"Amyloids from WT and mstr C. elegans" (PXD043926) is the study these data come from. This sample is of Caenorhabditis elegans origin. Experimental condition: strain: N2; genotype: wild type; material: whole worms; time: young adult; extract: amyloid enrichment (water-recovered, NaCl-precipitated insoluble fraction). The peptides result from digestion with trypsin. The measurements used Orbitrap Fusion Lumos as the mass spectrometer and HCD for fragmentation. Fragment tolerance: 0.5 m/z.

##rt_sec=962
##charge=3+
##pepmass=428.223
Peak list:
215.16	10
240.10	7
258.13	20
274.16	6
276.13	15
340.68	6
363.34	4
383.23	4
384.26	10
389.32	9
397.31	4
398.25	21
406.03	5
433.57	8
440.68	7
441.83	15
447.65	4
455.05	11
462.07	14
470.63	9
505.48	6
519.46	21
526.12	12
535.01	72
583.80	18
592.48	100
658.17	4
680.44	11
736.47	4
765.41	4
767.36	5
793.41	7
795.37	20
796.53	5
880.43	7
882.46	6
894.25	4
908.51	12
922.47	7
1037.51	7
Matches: {"VDWAREHLEK": "99%"}
Formula: C57H87N17O17
Theoretical neutral mass: 1281.6466 Da
Matched intensity: 54%
Source protein: Large ribosomal subunit protein uL3 (rpl-3, P50880)
Position in protein: 194-203
Stretches of unproven order: A4-H7, E9-K10
Annotation: 215.16 [b2]; 258.13 [y2-H2O]; 276.13 [y2]; 383.23 [b3-H2O]; 389.32 [y3]; 397.31 [y6-H2O++]; 441.83 [y7++]; 447.65 [b7++]; 526.12 [y4 or y8-H2O++]; 535.01 [y8++]; 592.48 [y9++]; 793.41 [y6-H2O]; 882.46 [y7]; 894.25 [b7]